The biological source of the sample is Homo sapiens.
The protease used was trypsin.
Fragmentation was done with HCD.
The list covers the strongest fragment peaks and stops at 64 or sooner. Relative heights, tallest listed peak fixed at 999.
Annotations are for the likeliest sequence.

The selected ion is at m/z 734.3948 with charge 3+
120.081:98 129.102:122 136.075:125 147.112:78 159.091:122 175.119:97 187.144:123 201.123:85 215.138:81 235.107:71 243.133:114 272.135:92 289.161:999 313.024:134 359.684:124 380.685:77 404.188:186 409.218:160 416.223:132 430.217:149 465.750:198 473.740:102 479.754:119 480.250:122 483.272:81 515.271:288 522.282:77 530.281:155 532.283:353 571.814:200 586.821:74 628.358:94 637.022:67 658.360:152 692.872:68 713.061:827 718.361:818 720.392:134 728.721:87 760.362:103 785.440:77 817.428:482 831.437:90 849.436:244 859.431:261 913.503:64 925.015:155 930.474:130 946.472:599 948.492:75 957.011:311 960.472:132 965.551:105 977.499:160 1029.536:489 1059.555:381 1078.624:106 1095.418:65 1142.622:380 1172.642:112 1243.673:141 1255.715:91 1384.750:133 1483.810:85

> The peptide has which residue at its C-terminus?
Arginine [R].

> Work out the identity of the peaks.
289.161: y2, 713.061: precursor-CH4SO+++, 718.361: y5, 946.472: y7, 1029.536: b9, 817.428: y6, 1059.555: y8, 1142.622: b10, 532.283: y4, 957.011: b16++, 515.271: b9++, 859.431: b7, 571.814: b10++, 404.188: y3, 409.218: y6++, 530.281: y8++, 658.360: y16+++, 430.217: b7++, 1243.673: y10, 1384.750: b12, 359.684: y5++, 159.091: immonium W, 479.754: b8++, 243.133: int. EL, 1172.642: y9, 1078.624: b10-CH4SO, 760.362: b6, 473.740: y7++, 175.119: y1, 628.358: b11++, 272.135: y2-NH3, 1255.715: b11, 831.437: a7, 728.721: precursor-NH3+++, 201.123: a2, 1483.810: b13, 215.138: int. EL-CO, 380.685: b6++, 948.492: b16-NH3++, 586.821: y9++, 692.872: b12++

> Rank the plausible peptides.
VELRDM(ox)VVALLEVWKDNR, secure, 99%